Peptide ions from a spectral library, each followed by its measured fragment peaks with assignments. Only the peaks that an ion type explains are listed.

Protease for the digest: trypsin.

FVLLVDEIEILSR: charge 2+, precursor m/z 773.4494
102.055 9 imm(E)
120.080 84 imm(F)
173.129 6 LS-CO internal
175.119 13 y1
201.122 7 LS internal
219.146 58 a2
243.134 5 EI internal
247.144 70 b2
326.244 6 VLL internal
360.225 41 b3
375.234 4 y3
445.318 4 a4
473.311 7 b4
488.319 9 y4
617.363 15 y5
730.450 21 y6
859.489 32 y7
974.515 94 y8
1073.583 100 y9
1186.671 59 y10
1299.751 40 y11
Posterior probability: 99%

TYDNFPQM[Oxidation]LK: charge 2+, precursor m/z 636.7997
120.079 10 imm(F)
129.101 100 y1-H2O
136.075 18 imm(Y)
237.124 55 a2
265.119 7 b2
373.155 5 PQM[Oxidation] internal
380.144 5 b3
407.235 5 y3
486.241 4 PQM[Oxidation]L internal
568.343 22 y5-CH4SO
632.344 38 y5
715.413 5 y6-CH4SO
779.409 9 y6
893.452 7 y7
944.485 19 y8-CH4SO
991.457 3 y8-NH3
1008.482 15 y8
Posterior probability: 99%